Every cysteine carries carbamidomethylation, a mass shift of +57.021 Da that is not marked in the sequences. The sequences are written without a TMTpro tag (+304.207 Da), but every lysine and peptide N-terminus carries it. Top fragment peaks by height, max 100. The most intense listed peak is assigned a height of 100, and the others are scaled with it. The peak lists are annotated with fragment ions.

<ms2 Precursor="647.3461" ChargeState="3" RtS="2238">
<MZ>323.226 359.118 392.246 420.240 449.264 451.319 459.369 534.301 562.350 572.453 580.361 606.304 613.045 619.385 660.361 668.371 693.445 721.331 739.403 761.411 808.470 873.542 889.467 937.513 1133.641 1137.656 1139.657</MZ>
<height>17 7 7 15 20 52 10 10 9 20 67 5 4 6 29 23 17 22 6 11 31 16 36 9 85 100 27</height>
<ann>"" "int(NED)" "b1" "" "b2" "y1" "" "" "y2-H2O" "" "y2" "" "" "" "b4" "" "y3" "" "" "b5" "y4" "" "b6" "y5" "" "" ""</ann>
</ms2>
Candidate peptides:
* SGPNTQNEDIEK | 99%
Modified residues: only the fixed ones
Elemental formula: C69[13C]14H136N18[15N]4O30
Precursor mass error: +1.1 ppm
Intensity explained: 45%
Bonds covered: 10 of 11
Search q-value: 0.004
Source protein: Ribosome biogenesis protein BMS1 homolog (BMS1, Q14692)
Residues: 796-807

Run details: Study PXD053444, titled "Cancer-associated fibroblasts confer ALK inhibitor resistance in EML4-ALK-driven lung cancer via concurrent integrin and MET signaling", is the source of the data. Organism: Homo sapiens. Sample conditions: run type: fraction series; extract: whole proteome (no phospho-enrichment); tmt channels: vehicle (DMSO) or ALK inhibitor (AL1), monoculture or coculture with fibroblasts, 4 replicates each; fraction: 06. enzyme=trypsin. Run on Q Exactive.